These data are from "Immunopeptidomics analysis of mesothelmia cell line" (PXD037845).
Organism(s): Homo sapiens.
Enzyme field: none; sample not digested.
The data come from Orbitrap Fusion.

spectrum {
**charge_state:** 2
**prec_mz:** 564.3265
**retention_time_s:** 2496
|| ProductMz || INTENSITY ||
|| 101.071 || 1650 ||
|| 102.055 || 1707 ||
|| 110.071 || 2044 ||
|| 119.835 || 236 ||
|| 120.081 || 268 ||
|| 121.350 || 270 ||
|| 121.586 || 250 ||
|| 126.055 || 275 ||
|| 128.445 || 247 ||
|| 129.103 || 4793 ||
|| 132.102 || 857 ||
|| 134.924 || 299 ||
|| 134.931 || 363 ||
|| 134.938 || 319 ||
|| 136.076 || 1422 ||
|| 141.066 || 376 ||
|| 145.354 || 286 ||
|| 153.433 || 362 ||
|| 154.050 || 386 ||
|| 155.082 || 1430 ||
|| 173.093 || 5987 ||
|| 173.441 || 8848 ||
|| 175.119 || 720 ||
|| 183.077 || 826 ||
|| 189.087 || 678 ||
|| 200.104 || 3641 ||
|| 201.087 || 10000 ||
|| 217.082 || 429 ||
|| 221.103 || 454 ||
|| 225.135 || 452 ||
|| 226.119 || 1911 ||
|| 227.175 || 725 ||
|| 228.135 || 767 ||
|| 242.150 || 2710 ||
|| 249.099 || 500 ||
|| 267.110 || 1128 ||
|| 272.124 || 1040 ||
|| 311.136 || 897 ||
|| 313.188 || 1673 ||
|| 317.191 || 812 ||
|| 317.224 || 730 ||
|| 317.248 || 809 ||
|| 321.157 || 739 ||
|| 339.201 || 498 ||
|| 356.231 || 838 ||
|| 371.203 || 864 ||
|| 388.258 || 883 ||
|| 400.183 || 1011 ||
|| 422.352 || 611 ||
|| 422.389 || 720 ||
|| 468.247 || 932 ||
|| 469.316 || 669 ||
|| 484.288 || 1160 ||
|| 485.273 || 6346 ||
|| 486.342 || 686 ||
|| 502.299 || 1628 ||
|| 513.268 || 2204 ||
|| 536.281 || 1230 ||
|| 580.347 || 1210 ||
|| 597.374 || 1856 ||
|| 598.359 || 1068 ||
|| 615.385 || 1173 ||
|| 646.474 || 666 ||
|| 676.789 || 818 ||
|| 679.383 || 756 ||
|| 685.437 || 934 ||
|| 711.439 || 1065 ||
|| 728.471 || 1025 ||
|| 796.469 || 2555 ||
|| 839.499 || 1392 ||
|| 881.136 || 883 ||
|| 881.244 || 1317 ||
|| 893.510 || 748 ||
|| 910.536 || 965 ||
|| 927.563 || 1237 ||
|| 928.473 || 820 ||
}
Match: AEAQLLNKQI
Assignment confidence: very strong, 99%
Modifications: none
Chemical formula: C49H86N14O16
Mass error: +3.4 ppm
Backbone bonds with an ion: 7 of 9
Species: Homo sapiens
Measured neutral mass: 1126.638 Da
Ions assigned: 201.087 b2, 485.273 y4-NH3, 173.093 a2, 242.150 y2-H2O, 513.268 b5, 102.055 imm E, 313.188 internal AQL, 101.071 imm Q, 502.299 y4, 839.499 y7-NH3, 927.563 y8, 615.385 y5, 484.288 y4-H2O, 598.359 y5-NH3, 711.439 y6-NH3, 272.124 b3, 728.471 y6, 400.183 b4, 910.536 y8-NH3, 388.258 y3, 371.203 internal NKQ, 132.102 y1, 356.231 internal LNK, 183.077 b2-H2O, 469.316 internal LLNK